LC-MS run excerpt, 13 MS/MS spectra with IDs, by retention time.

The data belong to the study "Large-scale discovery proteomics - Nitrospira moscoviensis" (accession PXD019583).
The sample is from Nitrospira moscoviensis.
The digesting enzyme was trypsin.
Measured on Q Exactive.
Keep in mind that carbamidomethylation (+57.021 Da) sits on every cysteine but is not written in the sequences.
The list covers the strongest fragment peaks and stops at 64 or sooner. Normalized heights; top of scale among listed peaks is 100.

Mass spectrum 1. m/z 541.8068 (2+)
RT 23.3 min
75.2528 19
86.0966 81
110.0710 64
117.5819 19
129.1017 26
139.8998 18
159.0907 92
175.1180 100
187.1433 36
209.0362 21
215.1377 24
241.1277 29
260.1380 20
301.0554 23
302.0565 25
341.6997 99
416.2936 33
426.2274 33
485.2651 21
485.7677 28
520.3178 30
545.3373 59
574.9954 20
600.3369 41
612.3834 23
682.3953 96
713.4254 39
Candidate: LTWHEIKR
Probability: 99%
Mass error: -3.9 ppm
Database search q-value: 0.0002
Annotated peaks: y_1 (175.1180), y_3 (416.2936), y_4 (545.3373), y_5 (682.3953), y_5++ (341.6997), y_7++ (485.2651), b_2 (215.1377), y_6-NH3++ (426.2274), a_2 (187.1433), immonium L/I (86.0966), immonium H (110.0710), immonium W (159.0907)

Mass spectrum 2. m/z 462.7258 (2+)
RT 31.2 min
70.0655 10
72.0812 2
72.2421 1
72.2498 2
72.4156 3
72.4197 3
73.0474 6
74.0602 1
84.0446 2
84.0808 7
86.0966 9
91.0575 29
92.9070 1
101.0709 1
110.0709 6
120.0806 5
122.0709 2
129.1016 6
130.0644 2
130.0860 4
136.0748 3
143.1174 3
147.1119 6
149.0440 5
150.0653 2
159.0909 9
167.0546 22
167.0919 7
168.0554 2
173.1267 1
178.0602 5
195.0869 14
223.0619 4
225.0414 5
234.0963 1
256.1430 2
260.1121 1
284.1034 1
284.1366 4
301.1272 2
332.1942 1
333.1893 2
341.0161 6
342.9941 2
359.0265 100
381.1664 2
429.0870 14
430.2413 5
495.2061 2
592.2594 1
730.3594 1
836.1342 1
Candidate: GHWNPWK
Probability: 99%
Mass error: -3.4 ppm
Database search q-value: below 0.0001
Annotated peaks: y_1 (147.1119), y_2 (333.1893), y_3 (430.2413), y_5 (730.3594), b_2 (195.0869), b_3 (381.1664), b_4 (495.2061), b_5 (592.2594), y_1-H2O (129.1016), y_1-NH3 (130.0860), a_2 (167.0919), immonium P (70.0655), immonium K-NH3 (84.0808), immonium H (110.0709), immonium W (159.0909)

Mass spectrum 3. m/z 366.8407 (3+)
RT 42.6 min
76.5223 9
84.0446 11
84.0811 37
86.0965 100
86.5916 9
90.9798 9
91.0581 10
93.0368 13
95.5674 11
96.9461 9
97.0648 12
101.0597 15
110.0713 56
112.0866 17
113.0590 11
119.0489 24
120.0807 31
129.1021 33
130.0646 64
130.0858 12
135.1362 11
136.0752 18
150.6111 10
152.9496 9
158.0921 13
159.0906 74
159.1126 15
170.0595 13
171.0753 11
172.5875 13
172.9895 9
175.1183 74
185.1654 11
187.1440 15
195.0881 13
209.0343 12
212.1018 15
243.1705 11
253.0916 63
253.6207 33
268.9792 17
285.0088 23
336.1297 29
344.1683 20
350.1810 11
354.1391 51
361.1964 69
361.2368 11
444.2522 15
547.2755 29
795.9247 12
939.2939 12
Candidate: DHTPTWWR
Probability: 99%
Mass error: -3.6 ppm
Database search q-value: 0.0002
Annotated peaks: y_1 (175.1183), y_2 (361.1964), y_3 (547.2755), b_2 (253.0916), b_3 (354.1391), y_1-NH3 (158.0921), y_2-NH3 (344.1683), y_2-NH3++ (172.5875), b_3-H2O (336.1297), immonium H (110.0713), immonium R-NH3 (112.0866), immonium W (159.0906)

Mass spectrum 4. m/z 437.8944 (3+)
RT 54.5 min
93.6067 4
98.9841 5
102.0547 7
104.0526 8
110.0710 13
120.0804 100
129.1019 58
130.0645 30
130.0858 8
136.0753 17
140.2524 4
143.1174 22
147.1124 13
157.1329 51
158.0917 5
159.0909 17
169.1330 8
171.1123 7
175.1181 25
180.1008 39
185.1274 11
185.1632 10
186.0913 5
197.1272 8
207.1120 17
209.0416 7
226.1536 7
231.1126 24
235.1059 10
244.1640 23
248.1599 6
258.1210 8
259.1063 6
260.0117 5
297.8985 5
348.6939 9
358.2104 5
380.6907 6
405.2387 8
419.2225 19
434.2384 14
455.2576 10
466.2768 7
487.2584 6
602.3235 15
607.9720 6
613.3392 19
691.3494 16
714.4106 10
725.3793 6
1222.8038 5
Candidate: EFSFAKFPNPK
Probability: 99%
Mass error: -3.5 ppm
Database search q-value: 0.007
Annotated peaks: y_1 (147.1124), y_2 (244.1640), y_3 (358.2104), y_4 (455.2576), y_5 (602.3235), y_1-H2O (129.1019), y_1-NH3 (130.0858), y_2-H2O (226.1536), b_2-H2O (259.1063), a_1 (102.0547), int(SFAK) (434.2384), immonium F (120.0804)

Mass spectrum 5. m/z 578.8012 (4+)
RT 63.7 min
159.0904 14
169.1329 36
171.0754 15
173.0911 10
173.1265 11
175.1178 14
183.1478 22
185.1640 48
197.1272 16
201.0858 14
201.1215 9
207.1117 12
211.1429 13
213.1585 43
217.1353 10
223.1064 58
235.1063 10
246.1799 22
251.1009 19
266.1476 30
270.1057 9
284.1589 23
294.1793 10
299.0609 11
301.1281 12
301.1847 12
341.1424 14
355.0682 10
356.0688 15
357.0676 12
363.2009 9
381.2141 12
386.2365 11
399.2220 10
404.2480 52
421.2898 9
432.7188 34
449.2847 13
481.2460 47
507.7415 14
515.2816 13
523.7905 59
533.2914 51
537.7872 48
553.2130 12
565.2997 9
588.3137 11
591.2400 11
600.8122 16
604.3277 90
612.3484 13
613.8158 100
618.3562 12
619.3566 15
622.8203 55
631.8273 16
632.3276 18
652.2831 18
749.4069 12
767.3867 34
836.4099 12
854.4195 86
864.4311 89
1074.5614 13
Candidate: LVVHYHDPLTSPVSYAEGTVK
Probability: 99%
Mass error: -4.0 ppm
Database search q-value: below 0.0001
Annotated peaks: y_2 (246.1799), y_4 (404.2480), y_5 (533.2914), y_6 (604.3277), y_7 (767.3867), y_8 (854.4195), b_2 (213.1585), b_4 (449.2847), b_5 (612.3484), b_6 (749.4069), b_7 (864.4311), b_7++ (432.7188), b_8++ (481.2460), b_9 (1074.5614), b_9++ (537.7872), b_10++ (588.3137), b_11++ (631.8273), y_4-H2O (386.2365), y_5-H2O (515.2816), y_8-H2O (836.4099), b_11-H2O++ (622.8203), a_2 (185.1640), a_4 (421.2898), int(PV-CO) (169.1329), int(AE-CO) (173.0911), int(TV-CO) (173.1265), int(PL-CO) (183.1478), int(PV) (197.1272), int(AE) (201.0858), int(TV) (201.1215), int(YA-CO) (207.1117), int(PL) (211.1429), int(SY-CO) (223.1064), int(YA) (235.1063), int(SY) (251.1009), int(SPV-H2O) (266.1476), int(SPV) (284.1589), int(HY) (301.1281), int(PLTS) (399.2220), int(HYHD) (553.2130), b_11++ isotope (632.3276)

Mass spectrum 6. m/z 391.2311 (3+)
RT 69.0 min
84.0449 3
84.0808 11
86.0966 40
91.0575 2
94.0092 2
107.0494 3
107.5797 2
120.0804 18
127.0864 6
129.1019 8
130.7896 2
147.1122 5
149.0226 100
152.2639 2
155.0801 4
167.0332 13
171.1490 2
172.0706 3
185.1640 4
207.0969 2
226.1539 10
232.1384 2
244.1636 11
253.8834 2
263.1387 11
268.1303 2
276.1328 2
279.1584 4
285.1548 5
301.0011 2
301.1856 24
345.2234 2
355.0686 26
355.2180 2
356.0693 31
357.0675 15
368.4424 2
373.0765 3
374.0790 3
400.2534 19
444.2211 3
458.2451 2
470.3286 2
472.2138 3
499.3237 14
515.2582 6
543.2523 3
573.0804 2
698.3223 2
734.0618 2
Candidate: NGLFGAIVVGPK
Probability: 99%
Mass error: -3.9 ppm
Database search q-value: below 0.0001
Annotated peaks: y_1 (147.1122), y_2 (244.1636), y_3 (301.1856), y_4 (400.2534), y_5 (499.3237), b_2 (172.0706), b_3 (285.1548), y_1-H2O (129.1019), y_2-H2O (226.1539), b_3-NH3 (268.1303), b_5-NH3 (472.2138), b_6-NH3 (543.2523), int(FGA) (276.1328), immonium K-NH3 (84.0808), immonium L/I (86.0966), immonium F (120.0804)

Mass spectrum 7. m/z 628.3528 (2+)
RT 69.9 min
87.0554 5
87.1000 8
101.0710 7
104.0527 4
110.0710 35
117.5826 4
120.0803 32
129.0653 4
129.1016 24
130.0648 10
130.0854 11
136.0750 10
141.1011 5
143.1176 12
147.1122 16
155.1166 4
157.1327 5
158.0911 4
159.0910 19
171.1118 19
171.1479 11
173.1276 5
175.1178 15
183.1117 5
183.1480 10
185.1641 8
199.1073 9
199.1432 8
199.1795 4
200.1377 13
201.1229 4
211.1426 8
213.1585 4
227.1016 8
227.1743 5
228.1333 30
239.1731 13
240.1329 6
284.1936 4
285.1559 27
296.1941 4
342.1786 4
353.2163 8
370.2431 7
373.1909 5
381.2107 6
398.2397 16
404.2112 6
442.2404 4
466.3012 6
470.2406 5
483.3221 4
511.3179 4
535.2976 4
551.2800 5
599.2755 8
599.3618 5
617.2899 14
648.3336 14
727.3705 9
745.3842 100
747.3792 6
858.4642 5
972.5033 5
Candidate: IGINIPPFGAEK
Probability: 99%
Mass error: -4.9 ppm
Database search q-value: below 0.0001
Annotated peaks: y_1 (147.1122), y_4 (404.2112), y_5 (551.2800), y_6 (648.3336), y_7 (745.3842), y_7++ (373.1909), y_8 (858.4642), y_9 (972.5033), b_2 (171.1118), b_3 (284.1936), b_4 (398.2397), b_5 (511.3179), y_1-H2O (129.1016), y_1-NH3 (130.0854), y_7-H2O (727.3705), b_4-NH3 (381.2107), a_2 (143.1176), a_4 (370.2431), a_5 (483.3221), int(GIN) (285.1559), int(PPF) (342.1786), int(PPFGA) (470.2406), int(PPFGAE) (599.2755), immonium N (87.0554), immonium F (120.0803)

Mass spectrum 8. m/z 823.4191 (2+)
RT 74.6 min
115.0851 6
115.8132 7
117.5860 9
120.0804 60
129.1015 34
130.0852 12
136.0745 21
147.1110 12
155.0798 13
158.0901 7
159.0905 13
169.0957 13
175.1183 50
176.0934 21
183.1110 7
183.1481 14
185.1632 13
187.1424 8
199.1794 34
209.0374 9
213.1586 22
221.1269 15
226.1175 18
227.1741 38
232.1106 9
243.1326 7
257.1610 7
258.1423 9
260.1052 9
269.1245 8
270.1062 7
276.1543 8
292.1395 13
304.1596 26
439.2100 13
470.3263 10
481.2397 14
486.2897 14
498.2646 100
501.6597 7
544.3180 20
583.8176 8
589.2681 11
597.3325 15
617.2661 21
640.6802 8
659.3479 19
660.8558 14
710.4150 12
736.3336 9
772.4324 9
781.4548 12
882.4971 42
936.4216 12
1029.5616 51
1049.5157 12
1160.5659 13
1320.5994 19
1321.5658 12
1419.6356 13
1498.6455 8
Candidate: [Gln->pyro-Glu]-QVDPGHFTALVPPER
Probability: 99%
Mass error: -1.4 ppm
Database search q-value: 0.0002
Annotated peaks: y_1 (175.1183), y_2 (304.1596), y_4 (498.2646), y_5 (597.3325), y_6 (710.4150), y_7 (781.4548), y_8 (882.4971), y_9 (1029.5616), y_10++ (583.8176), y_12++ (660.8558), b_6 (617.2661), b_9 (936.4216), b_10 (1049.5157), y_1-NH3 (158.0901), y_4-NH3 (481.2397), a_2 (183.1110), a_6 (589.2681), int(PG) (155.0798), int(LV-CO) (185.1632), int(LV) (213.1586), int(DPG) (270.1062), int(PGH) (292.1395), int(PGHF) (439.2100), immonium F (120.0804)

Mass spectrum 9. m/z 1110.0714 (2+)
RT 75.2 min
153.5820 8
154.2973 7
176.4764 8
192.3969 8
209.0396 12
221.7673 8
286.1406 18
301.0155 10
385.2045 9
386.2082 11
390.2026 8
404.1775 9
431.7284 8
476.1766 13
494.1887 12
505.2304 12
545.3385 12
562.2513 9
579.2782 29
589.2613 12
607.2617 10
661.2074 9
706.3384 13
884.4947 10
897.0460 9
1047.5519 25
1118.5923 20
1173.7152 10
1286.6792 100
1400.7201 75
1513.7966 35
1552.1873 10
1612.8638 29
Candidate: TGYDGIVINPAAYTHTSVAIR
Probability: 90%
Mass error: -4.5 ppm
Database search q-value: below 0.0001
Annotated peaks: y_5 (545.3385), y_8 (884.4947), y_9 (1047.5519), y_10 (1118.5923), y_12 (1286.6792), y_13 (1400.7201), y_14 (1513.7966), y_15 (1612.8638), b_5 (494.1887), b_6 (607.2617), b_7 (706.3384), b_5-H2O (476.1766), b_6-H2O (589.2613), a_6 (579.2782), int(DGI) (286.1406), int(DGIV) (385.2045)

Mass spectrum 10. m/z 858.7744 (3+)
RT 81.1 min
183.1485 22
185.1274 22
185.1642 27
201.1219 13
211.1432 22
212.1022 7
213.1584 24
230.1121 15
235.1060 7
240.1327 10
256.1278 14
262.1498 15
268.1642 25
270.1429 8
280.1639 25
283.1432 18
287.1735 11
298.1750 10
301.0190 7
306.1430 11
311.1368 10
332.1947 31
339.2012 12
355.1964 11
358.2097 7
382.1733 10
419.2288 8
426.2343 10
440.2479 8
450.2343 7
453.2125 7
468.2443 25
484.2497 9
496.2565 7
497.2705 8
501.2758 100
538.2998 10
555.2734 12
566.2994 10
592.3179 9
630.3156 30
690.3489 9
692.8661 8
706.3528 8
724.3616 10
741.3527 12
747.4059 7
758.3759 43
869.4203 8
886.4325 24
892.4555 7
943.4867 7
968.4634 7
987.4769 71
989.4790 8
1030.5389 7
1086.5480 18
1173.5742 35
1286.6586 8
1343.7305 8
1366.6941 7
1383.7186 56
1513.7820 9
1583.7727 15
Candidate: ALFYAASPAVAEPLSVTQQEPAASR
Probability: 99%
Mass error: -4.3 ppm
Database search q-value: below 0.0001
Annotated peaks: y_2 (262.1498), y_5 (501.2758), y_6 (630.3156), y_7 (758.3759), y_8 (886.4325), y_9 (987.4769), y_10 (1086.5480), y_11 (1173.5742), y_12 (1286.6586), y_13 (1383.7186), b_2 (185.1274), b_3 (332.1947), b_5 (566.2994), b_7 (724.3616), b_9 (892.4555), y_5-NH3 (484.2497), y_7-NH3 (741.3527), y_13-NH3 (1366.6941), b_7-H2O (706.3528), a_5 (538.2998), int(PL-CO) (183.1485), int(LS) (201.1219), int(PL) (211.1432), int(TQ-H2O) (212.1022), int(TQ) (230.1121), int(YA) (235.1060), int(PAA) (240.1327), int(ASP) (256.1278), int(PAV) (268.1642), int(PLS-H2O) (280.1639), int(FY-CO) (283.1432), int(PLS) (298.1750), int(YAA) (306.1430), int(FY) (311.1368), int(PAVA) (339.2012), int(SPAV) (355.1964), int(FYA) (382.1733), int(FYAA) (453.2125), int(PAVAE) (468.2443)

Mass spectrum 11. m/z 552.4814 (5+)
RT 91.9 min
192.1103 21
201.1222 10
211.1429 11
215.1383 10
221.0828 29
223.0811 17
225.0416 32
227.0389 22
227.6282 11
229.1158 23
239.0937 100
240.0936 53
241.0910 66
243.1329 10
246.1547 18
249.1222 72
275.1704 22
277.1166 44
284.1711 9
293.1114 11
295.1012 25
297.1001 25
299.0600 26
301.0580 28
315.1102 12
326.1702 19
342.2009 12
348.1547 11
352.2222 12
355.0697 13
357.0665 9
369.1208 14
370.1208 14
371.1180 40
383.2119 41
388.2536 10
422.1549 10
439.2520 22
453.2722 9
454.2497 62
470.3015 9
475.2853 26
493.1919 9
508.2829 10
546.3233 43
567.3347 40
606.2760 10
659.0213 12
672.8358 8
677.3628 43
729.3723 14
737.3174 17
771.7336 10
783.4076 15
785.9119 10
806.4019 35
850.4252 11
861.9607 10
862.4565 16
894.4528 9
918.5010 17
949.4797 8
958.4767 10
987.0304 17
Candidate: FEAVSDHHLAEIRDIIESELAHAR
Probability: 90%
Mass error: -4.6 ppm
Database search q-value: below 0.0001
Annotated peaks: y_2 (246.1547), y_3 (383.2119), y_3++ (192.1103), y_4 (454.2497), y_4++ (227.6282), y_5 (567.3347), y_5++ (284.1711), y_7 (783.4076), y_13+++ (508.2829), y_15++ (861.9607), y_16++ (918.5010), y_17++ (987.0304), b_2 (277.1166), b_3 (348.1547), a_2 (249.1222), int(DII) (342.2009), y_15++ isotope (862.4565)
Another precursor seems to contribute: IAYEEMLEMASLGAK/3 at m/z 552.60, with y_3 (275.1704), y_4 (388.2536), y_5 (475.2853), y_6 (546.3233), b_5 (606.2760), y_7 (677.3628), b_6 (737.3174), y_8 (806.4019)

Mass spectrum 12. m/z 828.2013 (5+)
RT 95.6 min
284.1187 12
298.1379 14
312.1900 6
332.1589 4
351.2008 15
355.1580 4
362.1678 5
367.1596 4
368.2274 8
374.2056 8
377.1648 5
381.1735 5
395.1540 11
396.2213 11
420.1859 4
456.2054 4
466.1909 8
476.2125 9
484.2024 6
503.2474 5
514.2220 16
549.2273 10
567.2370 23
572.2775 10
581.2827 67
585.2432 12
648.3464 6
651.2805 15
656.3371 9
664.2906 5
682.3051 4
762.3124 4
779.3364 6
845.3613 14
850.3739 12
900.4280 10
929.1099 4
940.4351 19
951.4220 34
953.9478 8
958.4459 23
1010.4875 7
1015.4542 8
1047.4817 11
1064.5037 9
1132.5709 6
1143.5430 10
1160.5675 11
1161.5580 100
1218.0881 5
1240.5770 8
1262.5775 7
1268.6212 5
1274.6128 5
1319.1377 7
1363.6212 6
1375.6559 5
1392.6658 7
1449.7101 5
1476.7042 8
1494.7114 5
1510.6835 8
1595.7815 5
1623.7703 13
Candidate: EGPEATPYLPNAIFTTNPFVRPDDYGIPITAQHHDDK
Probability: 99%
Mass error: -5.2 ppm
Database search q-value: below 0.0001
Annotated peaks: y_3 (377.1648), y_4 (514.2220), y_5 (651.2805), y_6 (779.3364), y_7 (850.3739), y_8 (951.4220), y_8++ (476.2125), y_9 (1064.5037), y_10 (1161.5580), y_10++ (581.2827), y_13 (1494.7114), y_21++ (1218.0881), y_23++ (1319.1377), y_24++ (1392.6658), b_3 (284.1187), b_5 (484.2024), b_6 (585.2432), b_7 (682.3051), b_8 (845.3613), b_9 (958.4459), b_12 (1240.5770), y_6-NH3 (762.3124), y_9-NH3 (1047.4817), y_10-H2O (1143.5430), y_10-H2O++ (572.2775), y_13-H2O (1476.7042), b_4-H2O (395.1540), b_5-H2O (466.1909), b_6-H2O (567.2370), b_7-H2O (664.2906), b_9-H2O (940.4351), a_5 (456.2054), int(PEA) (298.1379), int(PIT) (312.1900), int(GPEA) (355.1580), int(TPY) (362.1678), int(PYL) (374.2056), int(LPNA) (396.2213), int(PITAQH) (648.3464), int(PYLPNA) (656.3371)

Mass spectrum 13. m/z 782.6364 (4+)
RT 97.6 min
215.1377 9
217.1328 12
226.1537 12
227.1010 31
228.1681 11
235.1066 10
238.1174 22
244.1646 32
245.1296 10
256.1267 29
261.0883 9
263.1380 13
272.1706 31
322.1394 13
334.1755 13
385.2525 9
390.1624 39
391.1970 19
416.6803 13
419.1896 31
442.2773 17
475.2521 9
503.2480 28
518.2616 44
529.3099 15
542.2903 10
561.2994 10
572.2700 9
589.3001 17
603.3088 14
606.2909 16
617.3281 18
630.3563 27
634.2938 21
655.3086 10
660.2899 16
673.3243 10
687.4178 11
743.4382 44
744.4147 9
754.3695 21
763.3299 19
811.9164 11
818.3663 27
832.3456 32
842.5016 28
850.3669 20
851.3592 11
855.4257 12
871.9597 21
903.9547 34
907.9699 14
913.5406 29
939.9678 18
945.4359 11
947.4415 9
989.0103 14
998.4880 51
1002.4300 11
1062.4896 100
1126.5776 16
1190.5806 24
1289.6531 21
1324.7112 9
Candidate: STPEYIMESIVAPSAYVVKPFPDNTM[Oxidation]PK
Probability: 90%
Mass error: -4.1 ppm
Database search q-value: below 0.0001
Annotated peaks: y_2 (244.1646), y_3 (391.1970), y_5 (606.2909), y_7 (818.3663), y_9 (1062.4896), y_10 (1190.5806), y_11 (1289.6531), y_14++ (811.9164), y_15++ (855.4257), y_16++ (903.9547), y_18++ (989.0103), y_2-H2O (226.1537), y_4-NH3++ (238.1174), y_5-CH4SO (542.2903), y_7-CH4SO (754.3695), y_9-CH4SO (998.4880), y_10-CH4SO (1126.5776), y_16-CH4SO++ (871.9597), b_6-H2O (673.3243), int(APS) (256.1267), int(SAY) (322.1394), int(AYV) (334.1755), int(PEY) (390.1624), int(PSAY) (419.1896), int(PEYI) (503.2480), int(PSAYV) (518.2616), int(PSAYVV) (617.3281), int(PEYIME) (763.3299)